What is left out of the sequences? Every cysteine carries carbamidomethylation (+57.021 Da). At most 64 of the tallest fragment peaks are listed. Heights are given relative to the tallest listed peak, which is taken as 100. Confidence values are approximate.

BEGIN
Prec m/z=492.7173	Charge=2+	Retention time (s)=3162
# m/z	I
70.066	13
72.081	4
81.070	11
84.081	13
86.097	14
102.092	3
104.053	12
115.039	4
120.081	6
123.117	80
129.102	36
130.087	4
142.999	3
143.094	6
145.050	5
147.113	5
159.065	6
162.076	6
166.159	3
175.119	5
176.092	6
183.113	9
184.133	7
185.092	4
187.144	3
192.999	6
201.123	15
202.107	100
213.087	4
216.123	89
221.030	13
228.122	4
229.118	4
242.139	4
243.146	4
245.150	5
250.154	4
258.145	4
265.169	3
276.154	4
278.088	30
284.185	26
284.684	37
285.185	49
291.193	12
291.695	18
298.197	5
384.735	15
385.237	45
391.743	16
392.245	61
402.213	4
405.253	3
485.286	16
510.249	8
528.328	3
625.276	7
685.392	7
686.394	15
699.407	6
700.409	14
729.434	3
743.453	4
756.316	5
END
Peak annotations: 72.081: immonium V, 104.053: immonium M, 120.081: immonium F, 175.119: y1+, 201.123: a2+, 229.118: b2+, 510.249: y4+, 625.276: y5+, 756.316: y6+
Leading candidate: EVMDGFMR
Match probability: 90%
Lower-ranked matches: none found
Formula: C41H65N11O13S2; Bond coverage: 4 of 7; Protein: Geranylgeranyl diphosphate reductase, chloroplastic (GGR, D7FRX5); Residues: 146-153; Organism: Ectocarpus siliculosus; Neutral mass: 983.420 Da; Stretches of unproven order: E1-V2, G5-M7

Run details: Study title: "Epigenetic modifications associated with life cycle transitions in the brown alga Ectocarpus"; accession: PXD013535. In terms of species, the sample is from Ectocarpus siliculosus. The sample: strain: Ec32; material: histones from isolated nuclei; extract: acid-extracted histones, SDS-PAGE gel band, protease digest. The proteins were cleaved with trypsin. Instrument = Q Exactive HF-X; fragmentation = HCD.